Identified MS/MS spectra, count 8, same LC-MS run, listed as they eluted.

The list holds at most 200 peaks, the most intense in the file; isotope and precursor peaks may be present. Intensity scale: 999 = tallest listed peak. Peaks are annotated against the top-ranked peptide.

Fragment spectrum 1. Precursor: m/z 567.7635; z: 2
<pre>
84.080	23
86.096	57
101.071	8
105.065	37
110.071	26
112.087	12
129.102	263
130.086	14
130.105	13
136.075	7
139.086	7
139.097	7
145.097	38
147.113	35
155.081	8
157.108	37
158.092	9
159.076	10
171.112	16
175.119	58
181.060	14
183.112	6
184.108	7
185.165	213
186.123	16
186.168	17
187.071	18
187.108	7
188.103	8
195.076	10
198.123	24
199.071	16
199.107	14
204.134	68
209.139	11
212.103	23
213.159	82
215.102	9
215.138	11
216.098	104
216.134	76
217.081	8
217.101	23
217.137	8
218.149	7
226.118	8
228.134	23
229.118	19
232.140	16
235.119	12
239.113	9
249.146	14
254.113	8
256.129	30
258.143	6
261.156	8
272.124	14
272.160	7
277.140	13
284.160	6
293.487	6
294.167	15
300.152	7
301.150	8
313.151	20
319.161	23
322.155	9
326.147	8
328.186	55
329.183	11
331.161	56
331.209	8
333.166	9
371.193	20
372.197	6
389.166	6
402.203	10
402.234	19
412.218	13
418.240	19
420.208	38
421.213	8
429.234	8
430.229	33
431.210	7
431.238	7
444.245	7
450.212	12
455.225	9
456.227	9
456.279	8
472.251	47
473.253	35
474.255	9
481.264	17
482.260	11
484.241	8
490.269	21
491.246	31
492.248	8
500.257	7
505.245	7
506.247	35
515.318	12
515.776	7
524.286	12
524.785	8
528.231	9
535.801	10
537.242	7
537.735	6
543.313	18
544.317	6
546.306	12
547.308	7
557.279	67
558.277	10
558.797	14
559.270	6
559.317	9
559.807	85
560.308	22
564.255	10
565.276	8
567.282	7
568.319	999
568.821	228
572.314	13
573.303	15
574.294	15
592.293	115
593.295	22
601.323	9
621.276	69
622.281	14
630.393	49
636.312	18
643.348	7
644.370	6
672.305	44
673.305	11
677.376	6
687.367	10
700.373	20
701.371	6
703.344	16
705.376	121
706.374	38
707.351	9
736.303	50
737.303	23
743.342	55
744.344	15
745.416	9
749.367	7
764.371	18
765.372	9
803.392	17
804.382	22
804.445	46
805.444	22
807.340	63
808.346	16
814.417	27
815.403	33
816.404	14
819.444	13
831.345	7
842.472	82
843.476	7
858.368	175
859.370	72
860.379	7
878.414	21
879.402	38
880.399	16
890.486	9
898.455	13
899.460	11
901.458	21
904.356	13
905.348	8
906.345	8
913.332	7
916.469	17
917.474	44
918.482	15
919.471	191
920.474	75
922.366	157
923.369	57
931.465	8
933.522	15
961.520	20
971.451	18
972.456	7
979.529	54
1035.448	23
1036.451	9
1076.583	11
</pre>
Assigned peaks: 185.165 [a2], 858.368 [y8-CH4SO], 922.366 [y8], 213.159 [b2], 859.370 [y8-CH4SO iso1], 621.276 [y5], 557.279 [y5-CH4SO], 807.340 [y7], 175.119 [y1], 86.096 [imm(L/I)], 923.369 [y8 iso1], 743.342 [y7-CH4SO], 328.186 [b3], 736.303 [y6], 672.305 [y6-CH4SO], 157.108 [y1-H2O], 737.303 [y6 iso1], 1035.448 [y9], 971.451 [y9-CH4SO], 186.168 [a2 iso1], 808.346 [y7 iso1], 744.344 [y7-CH4SO iso1], 622.281 [y5 iso1], 904.356 [y8-H2O], 450.212 [y3], 112.087 [imm(R-NH3)], 673.305 [y6-CH4SO iso1], 564.255 [y4], 558.277 [y5-CH4SO iso1], 158.092 [y1-NH3], 1036.451 [y9 iso1], 322.155 [y2], 905.348 [y8-NH3], 101.071 [imm(Q)], 906.345 [y8-NH3 iso1], 860.379 [y8-CH4SO iso2], 500.257 [y4-CH4SO], 300.152 [LDA internal], 972.456 [y9-CH4SO iso1]
Top candidate: VLDADGNQM(+15.99)R
Chance of being right: 99%
Competing matches: none close
Probable second peptide in the scan: SKDVITATDGK (2+), giving 147.113 [y1], 204.134 [y2], 216.134 [b2], 319.161 [y3], 331.161 [b3], 420.208 [y4], 430.229 [b4], 491.246 [y5], 543.313 [b5], 592.293 [y6], 705.376 [y7], 804.445 [y8], 919.471 [y9], 931.465 [b9]

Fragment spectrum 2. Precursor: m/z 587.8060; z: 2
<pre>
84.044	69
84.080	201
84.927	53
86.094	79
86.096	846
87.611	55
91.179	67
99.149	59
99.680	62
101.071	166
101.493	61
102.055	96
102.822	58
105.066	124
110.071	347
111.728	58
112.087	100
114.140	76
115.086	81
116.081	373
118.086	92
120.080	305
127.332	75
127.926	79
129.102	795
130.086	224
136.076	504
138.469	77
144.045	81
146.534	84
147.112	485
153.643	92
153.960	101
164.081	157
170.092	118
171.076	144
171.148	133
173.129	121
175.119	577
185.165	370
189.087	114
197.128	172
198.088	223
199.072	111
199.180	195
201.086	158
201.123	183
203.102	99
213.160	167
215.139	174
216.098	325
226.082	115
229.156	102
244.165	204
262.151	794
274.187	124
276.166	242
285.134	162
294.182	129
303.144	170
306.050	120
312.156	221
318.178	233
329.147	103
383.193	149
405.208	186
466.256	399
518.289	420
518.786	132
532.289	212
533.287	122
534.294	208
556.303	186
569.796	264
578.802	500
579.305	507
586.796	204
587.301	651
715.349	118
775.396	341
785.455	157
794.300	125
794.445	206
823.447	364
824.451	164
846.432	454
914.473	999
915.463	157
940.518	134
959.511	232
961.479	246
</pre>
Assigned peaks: 86.096 [imm(L/I)], 175.119 [y1], 579.305 [prec-H2O 2+ iso1], 578.802 [prec-H2O 2+], 846.432 [y7], 518.289 [y4], 775.396 [y6], 216.098 [b2], 276.166 [y2], 959.511 [y8], 198.088 [b2-H2O], 312.156 [b3-NH3], 405.208 [y3], 101.071 [a1], 383.193 [b4-NH3], 199.072 [b2-NH3], 329.147 [AEQ internal], 112.087 [imm(R-NH3)], 102.055 [imm(E)], 84.044 [imm(E-H2O)]
Top candidate: QSLAEQLETR
Chance of being right: 99%
Competing matches: none close

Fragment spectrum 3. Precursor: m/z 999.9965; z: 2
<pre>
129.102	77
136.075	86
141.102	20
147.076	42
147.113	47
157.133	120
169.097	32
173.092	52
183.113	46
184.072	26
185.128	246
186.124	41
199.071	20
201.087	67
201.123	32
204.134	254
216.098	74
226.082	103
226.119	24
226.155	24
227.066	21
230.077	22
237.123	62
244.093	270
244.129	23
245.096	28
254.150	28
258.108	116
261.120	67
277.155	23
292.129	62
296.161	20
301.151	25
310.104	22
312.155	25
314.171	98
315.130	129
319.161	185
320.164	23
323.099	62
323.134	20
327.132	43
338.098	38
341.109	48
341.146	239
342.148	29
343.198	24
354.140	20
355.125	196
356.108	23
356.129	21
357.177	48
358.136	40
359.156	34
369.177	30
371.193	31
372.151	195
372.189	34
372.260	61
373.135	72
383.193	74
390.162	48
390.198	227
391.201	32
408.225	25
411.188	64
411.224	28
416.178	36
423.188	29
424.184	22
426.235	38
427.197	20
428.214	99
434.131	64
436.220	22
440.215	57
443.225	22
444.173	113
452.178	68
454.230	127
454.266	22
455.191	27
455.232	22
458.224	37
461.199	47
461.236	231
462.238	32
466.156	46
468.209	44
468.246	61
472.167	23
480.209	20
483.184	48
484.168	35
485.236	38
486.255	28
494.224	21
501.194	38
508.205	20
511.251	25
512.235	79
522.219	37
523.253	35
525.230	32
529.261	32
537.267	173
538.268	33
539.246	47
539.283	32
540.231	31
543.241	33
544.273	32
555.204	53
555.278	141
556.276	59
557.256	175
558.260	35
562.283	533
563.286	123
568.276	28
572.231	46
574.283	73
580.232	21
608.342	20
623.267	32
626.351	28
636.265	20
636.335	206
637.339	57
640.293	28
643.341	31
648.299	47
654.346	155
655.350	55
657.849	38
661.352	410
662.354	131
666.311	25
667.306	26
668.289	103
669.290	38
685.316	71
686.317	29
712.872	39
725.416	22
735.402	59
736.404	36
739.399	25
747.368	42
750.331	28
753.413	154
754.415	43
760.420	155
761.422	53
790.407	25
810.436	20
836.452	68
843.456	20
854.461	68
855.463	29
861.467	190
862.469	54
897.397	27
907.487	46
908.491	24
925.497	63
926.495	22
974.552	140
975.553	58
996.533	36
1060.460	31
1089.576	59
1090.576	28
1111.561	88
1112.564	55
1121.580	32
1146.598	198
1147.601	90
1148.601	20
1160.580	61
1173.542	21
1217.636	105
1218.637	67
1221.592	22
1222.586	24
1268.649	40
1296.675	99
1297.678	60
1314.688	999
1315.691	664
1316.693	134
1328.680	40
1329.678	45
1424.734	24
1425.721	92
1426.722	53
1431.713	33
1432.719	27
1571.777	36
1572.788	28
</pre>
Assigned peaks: 562.283 [y6], 244.093 [AGD internal], 204.134 [y2], 185.128 [b2], 341.146 [DQP internal], 461.236 [y5], 390.198 [y4], 319.161 [y3], 555.278 [PAGDLT internal], 315.130 [AEN internal], 454.230 [PAGDL internal], 563.286 [y6 iso1], 157.133 [a2], 258.108 [AAD internal], 428.214 [b4], 314.171 [b3], 129.102 [y1-H2O], 411.188 [b4-NH3], 556.276 [PAGDLT internal iso1], 357.177 [AGDL internal], 147.113 [y1], 186.124 [y2-H2O], 358.136 [NDQ internal], 1571.777 [y16], 359.156 [TAAD internal], 372.189 [y4-H2O], 543.241 [b5], 544.273 [y6-H2O], 525.230 [b5-H2O], 391.201 [y4 iso1], 462.238 [y5 iso1], 342.148 [DQP internal iso1], 245.096 [AGD internal iso1], 1572.788 [y16 iso1], 455.191 [NDQP internal], 301.151 [y3-H2O], 226.119 [PAG internal], 320.164 [y3 iso1], 244.129 [TAA internal], 443.225 [y5-H2O], 455.232 [PAGDL internal iso1], 296.161 [b3-H2O]
Top candidate: LAENDQPAGDLTVITAADGK
Chance of being right: 85%
Competing matches: none close

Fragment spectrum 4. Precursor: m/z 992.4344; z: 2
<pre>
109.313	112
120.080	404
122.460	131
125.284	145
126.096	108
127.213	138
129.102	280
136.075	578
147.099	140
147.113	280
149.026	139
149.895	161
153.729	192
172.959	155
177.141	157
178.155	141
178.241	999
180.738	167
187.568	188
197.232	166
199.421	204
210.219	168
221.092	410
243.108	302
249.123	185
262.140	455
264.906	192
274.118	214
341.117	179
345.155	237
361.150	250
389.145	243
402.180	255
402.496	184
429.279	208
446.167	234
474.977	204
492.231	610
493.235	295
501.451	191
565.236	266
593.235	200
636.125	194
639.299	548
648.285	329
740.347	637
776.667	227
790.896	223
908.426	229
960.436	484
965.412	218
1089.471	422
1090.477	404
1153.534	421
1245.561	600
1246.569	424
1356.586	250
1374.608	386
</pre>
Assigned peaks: 740.347 [y6], 492.231 [y4], 1245.561 [y11], 136.075 [imm(Y)], 639.299 [y5], 960.436 [y8], 262.140 [y2], 1246.569 [y11 iso1], 1089.471 [y9], 221.092 [b2], 120.080 [imm(F)], 1090.477 [y9 iso1], 1374.608 [y12], 243.108 [GAN internal], 493.235 [y4 iso1], 147.113 [y1], 129.102 [y1-H2O], 1356.586 [y12-H2O], 389.145 [b4-NH3], 446.167 [b5-NH3], 274.118 [b3-H2O], 593.235 [b6-NH3], 249.123 [TF internal]
Top candidate: YGANGFEGVEGYTFTEDK
Chance of being right: 99%
Competing matches: none close

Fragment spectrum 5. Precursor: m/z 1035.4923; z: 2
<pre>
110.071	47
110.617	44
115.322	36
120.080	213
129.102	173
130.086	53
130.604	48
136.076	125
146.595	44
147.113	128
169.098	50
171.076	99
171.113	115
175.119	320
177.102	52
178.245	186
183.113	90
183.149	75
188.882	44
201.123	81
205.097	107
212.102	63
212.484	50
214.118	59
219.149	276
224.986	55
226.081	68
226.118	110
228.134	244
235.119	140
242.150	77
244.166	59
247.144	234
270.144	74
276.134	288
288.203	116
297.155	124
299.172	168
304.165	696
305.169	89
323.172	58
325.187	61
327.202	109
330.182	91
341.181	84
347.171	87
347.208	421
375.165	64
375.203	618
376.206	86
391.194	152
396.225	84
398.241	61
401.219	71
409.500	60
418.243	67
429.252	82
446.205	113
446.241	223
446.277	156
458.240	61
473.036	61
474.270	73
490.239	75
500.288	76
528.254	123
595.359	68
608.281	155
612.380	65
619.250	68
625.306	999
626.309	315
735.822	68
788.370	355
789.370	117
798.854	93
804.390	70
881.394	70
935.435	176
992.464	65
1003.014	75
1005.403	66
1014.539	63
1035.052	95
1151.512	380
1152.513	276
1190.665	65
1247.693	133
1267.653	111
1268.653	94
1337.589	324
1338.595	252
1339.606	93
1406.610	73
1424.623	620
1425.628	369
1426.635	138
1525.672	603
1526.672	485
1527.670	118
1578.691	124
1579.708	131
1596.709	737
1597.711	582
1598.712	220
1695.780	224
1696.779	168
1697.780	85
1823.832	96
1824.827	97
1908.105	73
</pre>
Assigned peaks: 625.306 [y5], 1596.709 [y13], 304.165 [b3], 1424.623 [y11], 375.203 [b4], 1525.672 [y12], 1597.711 [y13 iso1], 1526.672 [y12 iso1], 347.208 [a4], 1151.512 [y9], 1425.628 [y11 iso1], 788.370 [y6], 1337.589 [y10], 175.119 [y1], 626.309 [y5 iso1], 276.134 [FGA internal], 1152.513 [y9 iso1], 219.149 [a2], 1338.595 [y10 iso1], 228.134 [GAV internal], 247.144 [b2], 1695.780 [y14], 1598.712 [y13 iso2], 120.080 [imm(F)], 935.435 [y7], 299.172 [GAVA internal], 1696.779 [y14 iso1], 446.277 [a5], 608.281 [y5-NH3], 391.194 [y3], 235.119 [PH internal], 1426.635 [y11 iso2], 1579.708 [y13-H2O iso1], 136.076 [imm(Y)], 1578.691 [y13-H2O], 528.254 [y4], 1527.670 [y12 iso2], 789.370 [y6 iso1], 171.113 [AV internal], 446.205 [ATSW internal], 205.097 [FG internal], 1824.827 [y16 iso1], 1823.832 [y16], 798.854 [y13 2+], 1339.606 [y10 iso2], 305.169 [b3 iso1], 376.206 [b4 iso1], 1697.780 [y14 iso2], 242.150 [AVA internal], 474.270 [b5], 1406.610 [y11-H2O], 375.165 [TSW internal], 177.102 [FG-CO internal], 110.071 [imm(H)]
Top candidate: VFGAVATSWDTFYPHSER
Chance of being right: 99%
Competing matches: none close

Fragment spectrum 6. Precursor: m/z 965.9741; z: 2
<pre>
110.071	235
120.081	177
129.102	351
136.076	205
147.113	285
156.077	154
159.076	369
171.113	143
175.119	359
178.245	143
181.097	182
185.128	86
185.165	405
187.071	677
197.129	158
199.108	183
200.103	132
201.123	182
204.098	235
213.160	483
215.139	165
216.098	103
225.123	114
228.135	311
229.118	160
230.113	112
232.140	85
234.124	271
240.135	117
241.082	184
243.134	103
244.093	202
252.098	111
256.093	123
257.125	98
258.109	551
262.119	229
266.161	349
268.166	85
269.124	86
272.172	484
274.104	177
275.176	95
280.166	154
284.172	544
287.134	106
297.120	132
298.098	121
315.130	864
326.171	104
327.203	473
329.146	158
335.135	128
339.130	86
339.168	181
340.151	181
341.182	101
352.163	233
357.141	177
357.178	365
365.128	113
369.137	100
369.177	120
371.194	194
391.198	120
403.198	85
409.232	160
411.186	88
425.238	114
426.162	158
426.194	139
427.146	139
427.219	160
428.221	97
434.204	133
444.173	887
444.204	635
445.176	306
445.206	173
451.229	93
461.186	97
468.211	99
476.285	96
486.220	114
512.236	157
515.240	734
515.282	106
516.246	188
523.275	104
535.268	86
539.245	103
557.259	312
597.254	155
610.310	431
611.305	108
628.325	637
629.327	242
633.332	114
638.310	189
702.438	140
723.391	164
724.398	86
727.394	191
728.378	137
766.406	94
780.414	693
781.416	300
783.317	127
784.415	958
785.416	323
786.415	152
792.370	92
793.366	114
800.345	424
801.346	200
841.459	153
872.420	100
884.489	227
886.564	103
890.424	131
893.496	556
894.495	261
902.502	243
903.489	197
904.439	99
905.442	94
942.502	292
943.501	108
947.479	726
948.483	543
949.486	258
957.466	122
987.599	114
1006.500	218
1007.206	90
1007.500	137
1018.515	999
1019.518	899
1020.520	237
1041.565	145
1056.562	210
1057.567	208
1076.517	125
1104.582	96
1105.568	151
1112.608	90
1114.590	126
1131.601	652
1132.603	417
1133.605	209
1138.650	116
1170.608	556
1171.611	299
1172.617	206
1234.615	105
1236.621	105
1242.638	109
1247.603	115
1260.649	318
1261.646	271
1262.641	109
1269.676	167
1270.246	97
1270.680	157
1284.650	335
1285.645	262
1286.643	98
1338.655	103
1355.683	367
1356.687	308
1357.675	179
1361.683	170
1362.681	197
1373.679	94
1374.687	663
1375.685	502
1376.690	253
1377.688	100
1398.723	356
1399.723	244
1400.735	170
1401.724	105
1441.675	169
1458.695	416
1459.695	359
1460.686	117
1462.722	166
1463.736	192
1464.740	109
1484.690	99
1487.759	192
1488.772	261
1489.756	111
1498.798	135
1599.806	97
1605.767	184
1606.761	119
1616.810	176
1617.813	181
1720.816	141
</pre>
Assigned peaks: 1018.515 [y9], 784.415 [y7], 1019.518 [y9 iso1], 444.173 [b4], 315.130 [b3], 515.240 [y4], 947.479 [y8], 187.071 [b2], 1374.687 [y12], 1131.601 [y10], 628.325 [y5], 444.204 [y3], 258.109 [QE internal], 284.172 [y2], 948.483 [y8 iso1], 1375.685 [y12 iso1], 213.160 [VL internal], 800.345 [b7], 1132.603 [y10 iso1], 185.165 [VL-CO internal], 159.076 [a2], 357.178 [ELN internal], 129.102 [y1-H2O], 266.161 [y2-H2O], 785.416 [y7 iso1], 1260.649 [y11], 557.259 [b5], 228.135 [LN internal], 445.176 [b4 iso1], 147.113 [y1], 1261.646 [y11 iso1], 949.486 [y8 iso2], 1376.690 [y12 iso2], 629.327 [y5 iso1], 1020.520 [y9 iso2], 110.071 [imm(H)], 1133.605 [y10 iso2], 136.076 [imm(Y)], 244.093 [NE internal], 801.346 [b7 iso1], 371.194 [QEL internal], 727.394 [y6], 516.246 [y4 iso1], 339.168 [ELN-H2O internal], 1617.813 [y14 iso1], 1616.810 [y14], 445.206 [y3 iso1], 215.139 [EL-CO internal], 329.146 [AQE internal], 426.162 [b4-H2O], 786.415 [y7 iso2], 426.194 [y3-H2O], 427.146 [b4-NH3], 200.103 [AQ internal], 297.120 [b3-H2O], 783.317 [b7-NH3], 957.466 [prec-NH3 2+], 298.098 [C(+57.02)H internal], 391.198 [AYGV internal], 225.123 [EL-H2O internal], 486.220 [ELNE internal], 230.113 [QE-CO internal], 1242.638 [y11-H2O], 1262.641 [y11 iso2], 287.134 [a3], 243.134 [EL internal], 539.245 [b5-H2O], 216.098 [NE-CO internal], 1377.688 [y12 iso3], 369.137 [AC(+57.02)H internal], 185.128 [IA internal]
Top candidate: DAQELNEIAYGVLAC(+57.02)HK
Chance of being right: 99%
Competing matches: none close

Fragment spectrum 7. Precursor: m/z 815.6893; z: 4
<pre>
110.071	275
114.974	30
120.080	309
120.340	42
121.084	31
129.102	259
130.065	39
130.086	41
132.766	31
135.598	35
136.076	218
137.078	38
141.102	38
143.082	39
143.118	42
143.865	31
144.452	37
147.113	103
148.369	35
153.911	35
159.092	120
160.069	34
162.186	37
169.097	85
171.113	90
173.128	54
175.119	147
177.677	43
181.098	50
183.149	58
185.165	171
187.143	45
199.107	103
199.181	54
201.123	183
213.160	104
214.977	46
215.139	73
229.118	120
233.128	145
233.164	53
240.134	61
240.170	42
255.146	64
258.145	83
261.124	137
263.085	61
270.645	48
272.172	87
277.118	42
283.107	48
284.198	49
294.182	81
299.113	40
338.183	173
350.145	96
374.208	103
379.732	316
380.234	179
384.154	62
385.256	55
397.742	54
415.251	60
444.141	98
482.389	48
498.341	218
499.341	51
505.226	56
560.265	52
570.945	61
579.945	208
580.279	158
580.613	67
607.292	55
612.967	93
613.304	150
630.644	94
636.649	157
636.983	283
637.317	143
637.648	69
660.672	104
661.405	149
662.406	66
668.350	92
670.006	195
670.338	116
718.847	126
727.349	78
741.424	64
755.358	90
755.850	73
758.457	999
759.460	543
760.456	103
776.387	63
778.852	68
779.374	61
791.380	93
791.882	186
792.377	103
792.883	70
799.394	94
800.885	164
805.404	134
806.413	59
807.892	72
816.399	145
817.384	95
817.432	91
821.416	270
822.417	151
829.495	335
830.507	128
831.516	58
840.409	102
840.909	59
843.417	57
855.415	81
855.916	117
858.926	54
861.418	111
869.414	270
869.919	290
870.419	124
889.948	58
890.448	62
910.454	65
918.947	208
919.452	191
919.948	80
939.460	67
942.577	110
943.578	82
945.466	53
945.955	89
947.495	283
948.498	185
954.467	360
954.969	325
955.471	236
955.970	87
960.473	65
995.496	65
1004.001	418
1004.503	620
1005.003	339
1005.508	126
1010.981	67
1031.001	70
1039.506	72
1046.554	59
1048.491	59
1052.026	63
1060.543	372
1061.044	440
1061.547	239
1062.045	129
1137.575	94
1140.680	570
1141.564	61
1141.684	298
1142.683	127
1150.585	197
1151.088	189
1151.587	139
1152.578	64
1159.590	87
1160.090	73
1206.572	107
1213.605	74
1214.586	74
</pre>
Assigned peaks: 758.457 [y6], 1004.503 [b18 2+ iso1], 1140.680 [y10], 759.460 [y6 iso1], 1061.044 [b19 2+ iso1], 1004.001 [b18 2+], 1060.543 [b19 2+], 954.467 [b17 2+], 1005.003 [b18 2+ iso2], 829.495 [y7], 954.969 [b17 2+ iso1], 379.732 [y6 2+], 120.080 [imm(F)], 1141.684 [y10 iso1], 869.919 [b15 2+ iso1], 636.983 [b17 3+ iso1], 110.071 [imm(H)], 869.414 [b15 2+], 1061.547 [b19 2+ iso2], 955.471 [b17 2+ iso2], 136.076 [imm(Y)], 498.341 [y4], 918.947 [b16 2+], 579.945 [b15 3+], 1150.585 [b21-H2O 2+], 919.452 [b16 2+ iso1], 1151.088 [b21-H2O 2+ iso1], 791.882 [b14-H2O 2+], 201.123 [a2], 380.234 [y6 2+ iso1], 338.183 [HSL internal], 185.165 [VL-CO internal], 800.885 [b14 2+], 580.279 [b15 3+ iso1], 636.649 [b17 3+], 613.304 [b16 3+ iso1], 661.405 [y5], 175.119 [y1], 233.128 [PY-CO internal], 637.317 [b17 3+ iso2], 1151.587 [b21-H2O 2+ iso2], 261.124 [PY internal], 1062.045 [b19 2+ iso3], 1142.683 [y10 iso2], 1005.508 [b18 2+ iso3], 870.419 [b15 2+ iso2], 229.118 [b2], 942.577 [y8], 213.160 [VL internal], 760.456 [y6 iso2], 792.377 [b14-H2O 2+ iso1], 374.208 [PYL internal], 199.107 [PT internal], 612.967 [b16 3+], 171.113 [VA internal], 945.955 [b17-NH3 2+], 1159.590 [b21 2+], 955.970 [b17 2+ iso3], 272.172 [y2], 169.097 [AP internal], 258.145 [LSG internal], 943.578 [y8 iso1], 919.948 [b16 2+ iso2], 727.349 [b13 2+], 215.139 [TI internal], 1160.090 [b21 2+ iso1], 792.883 [b14-H2O 2+ iso2], 637.648 [b17 3+ iso3], 580.613 [b15 3+ iso2], 662.406 [y5 iso1], 995.496 [b18-NH3 2+], 255.146 [y2-NH3], 741.424 [y6-NH3], 1052.026 [b19-NH3 2+], 240.134 [LSG-H2O internal], 415.251 [y7 2+], 385.256 [y3], 945.466 [b17-H2O 2+], 499.341 [y4 iso1], 181.098 [PT-H2O internal], 284.198 [AVL internal], 187.143 [TI-CO internal], 143.118 [VA-CO internal], 137.078 [imm(Y) iso1], 141.102 [AP-CO internal], 121.084 [imm(F) iso1]
Top candidate: EVVEEERHSLSGTFHVAVLPTIAPYLIPR
Chance of being right: 99%
Competing matches: none close

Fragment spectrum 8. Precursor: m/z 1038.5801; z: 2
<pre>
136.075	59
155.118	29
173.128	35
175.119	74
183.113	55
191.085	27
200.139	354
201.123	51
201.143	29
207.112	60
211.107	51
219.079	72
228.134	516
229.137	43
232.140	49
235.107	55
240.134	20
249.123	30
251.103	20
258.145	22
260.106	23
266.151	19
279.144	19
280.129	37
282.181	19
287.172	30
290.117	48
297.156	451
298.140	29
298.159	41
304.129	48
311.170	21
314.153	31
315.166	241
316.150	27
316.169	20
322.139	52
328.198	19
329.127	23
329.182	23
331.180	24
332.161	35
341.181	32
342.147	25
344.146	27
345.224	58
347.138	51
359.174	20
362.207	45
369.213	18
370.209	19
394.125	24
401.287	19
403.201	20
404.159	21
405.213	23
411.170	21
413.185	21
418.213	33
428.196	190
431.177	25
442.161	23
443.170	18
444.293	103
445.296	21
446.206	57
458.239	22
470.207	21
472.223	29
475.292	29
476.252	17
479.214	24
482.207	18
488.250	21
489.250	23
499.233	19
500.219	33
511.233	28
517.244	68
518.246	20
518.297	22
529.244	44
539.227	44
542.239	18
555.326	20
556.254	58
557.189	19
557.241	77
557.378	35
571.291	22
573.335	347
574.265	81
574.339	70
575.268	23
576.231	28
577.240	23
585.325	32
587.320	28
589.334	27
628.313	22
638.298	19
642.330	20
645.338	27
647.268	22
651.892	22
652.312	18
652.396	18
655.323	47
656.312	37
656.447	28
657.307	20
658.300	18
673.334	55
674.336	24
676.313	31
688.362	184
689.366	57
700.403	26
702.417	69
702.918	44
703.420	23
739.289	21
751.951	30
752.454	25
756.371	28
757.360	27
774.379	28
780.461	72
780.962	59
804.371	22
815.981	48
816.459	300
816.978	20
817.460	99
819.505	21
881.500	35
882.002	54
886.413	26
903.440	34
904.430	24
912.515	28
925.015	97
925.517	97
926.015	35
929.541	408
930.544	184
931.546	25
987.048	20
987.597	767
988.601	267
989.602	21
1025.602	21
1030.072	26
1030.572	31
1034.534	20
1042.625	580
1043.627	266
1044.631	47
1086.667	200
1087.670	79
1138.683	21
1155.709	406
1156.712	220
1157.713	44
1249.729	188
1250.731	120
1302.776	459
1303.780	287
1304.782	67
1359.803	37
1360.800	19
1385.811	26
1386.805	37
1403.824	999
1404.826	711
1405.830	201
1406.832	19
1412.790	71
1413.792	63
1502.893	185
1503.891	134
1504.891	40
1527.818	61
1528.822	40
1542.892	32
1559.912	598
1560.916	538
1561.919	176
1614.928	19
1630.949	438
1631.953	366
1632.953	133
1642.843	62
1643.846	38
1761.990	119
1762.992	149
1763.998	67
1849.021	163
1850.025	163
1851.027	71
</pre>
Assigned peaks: 1403.824 [y12], 1404.826 [y12 iso1], 1559.912 [y14], 1042.625 [y9], 1560.916 [y14 iso1], 228.134 [b2], 1302.776 [y11], 297.156 [b3-H2O], 1630.949 [y15], 929.541 [y8], 1155.709 [y10], 1631.953 [y15 iso1], 200.139 [a2], 573.335 [y5], 816.459 [y7], 1303.780 [y11 iso1], 1043.627 [y9 iso1], 315.166 [b3], 1156.712 [y10 iso1], 1405.830 [y12 iso2], 428.196 [b4-H2O], 1502.893 [y13], 688.362 [y6], 930.544 [y8 iso1], 1561.919 [y14 iso2], 1849.021 [y17], 1850.025 [y17 iso1], 1762.992 [y16 iso1], 1503.891 [y13 iso1], 1632.953 [y15 iso2], 1761.990 [y16], 444.293 [y4], 817.460 [y7 iso1], 925.015 [y17 2+], 925.517 [y17 2+ iso1], 574.265 [b6], 557.241 [b6-NH3], 175.119 [y1], 780.461 [y14 2+], 219.079 [SM internal], 1851.027 [y17 iso2], 574.339 [y5 iso1], 702.417 [y12 2+], 517.244 [b5], 1304.782 [y11 iso2], 1763.998 [y16 iso2], 780.962 [y14 2+ iso1], 345.224 [y3], 556.254 [b6-H2O], 689.366 [y6 iso1], 446.206 [b4], 673.334 [b7], 183.113 [LS-H2O internal], 882.002 [y16 2+ iso1], 211.107 [b2-NH3], 347.138 [SMAG internal], 201.123 [LS internal], 232.140 [y2], 815.981 [y15 2+], 290.117 [SMA internal], 1044.631 [y9 iso2], 655.323 [b7-H2O], 362.207 [TFI internal], 1157.713 [y10 iso2], 702.918 [y12 2+ iso1], 229.137 [b2 iso1], 298.159 [b3-H2O iso1], 1504.891 [y13 iso2], 1386.805 [y12-NH3], 656.312 [b7-NH3], 926.015 [y17 2+ iso2], 332.161 [LSM internal], 881.500 [y16 2+], 173.128 [LS-CO internal], 903.440 [b9-H2O], 418.213 [a4], 500.219 [b5-NH3], 1542.892 [y14-NH3], 1030.572 [prec-NH3 2+ iso1], 314.153 [LSM-H2O internal], 287.172 [a3], 751.951 [y13 2+], 249.123 [TF internal], 201.143 [a2 iso1], 298.140 [b3-NH3], 475.292 [TFII internal], 774.379 [b8], 756.371 [b8-H2O], 912.515 [y8-NH3], 344.146 [DEV internal], 757.360 [b8-NH3], 645.338 [a7], 191.085 [SM-CO internal], 1385.811 [y12-H2O], 1030.072 [prec-NH3 2+], 931.546 [y8 iso2], 752.454 [y13 2+ iso1], 674.336 [b7 iso1], 904.430 [b9-NH3], 489.250 [a5], 260.106 [MAG internal], 329.182 [AGVT internal], 405.213 [GVTF internal], 703.420 [y12 2+ iso2], 575.268 [b6 iso1], 651.892 [y11 2+], 258.145 [GVT internal], 445.296 [y4 iso1], 1138.683 [y10-NH3], 1025.602 [y9-NH3], 316.169 [b3 iso1], 403.201 [LSMA internal], 359.174 [MAGV internal], 1034.534 [b10], 555.326 [y5-H2O], 240.134 [GVT-H2O internal], 518.246 [b5 iso1], 328.198 [y3-NH3], 499.233 [b5-H2O], 1406.832 [y12 iso3], 652.396 [y11 2+ iso1]
Top candidate: NLSMAGVTFIIIKDEVLGR
Chance of being right: 99%
Competing matches: none close
Probable second peptide in the scan: AYSLDDYYVPAYVGVLIR (2+), giving 235.107 [b2], 322.139 [b3], 401.287 [y3], 557.378 [y5], 656.447 [y6], 819.505 [y7], 987.597 [y9], 1086.667 [y10], 1249.729 [y11], 1412.790 [y12], 1527.818 [y13], 1642.843 [y14]

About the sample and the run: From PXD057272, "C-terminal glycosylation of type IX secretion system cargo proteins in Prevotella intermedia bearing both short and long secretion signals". Material from Prevotella intermedia ATCC 25611 = DSM 20706 was analysed. Experimental condition: strain: ATCC 25611; medium: brain-heart infusion and tryptic soy broth with hemin, vitamin K and cysteine; time: 24 h growth. The digestion used trypsin. The peptides were measured on Orbitrap Fusion Lumos.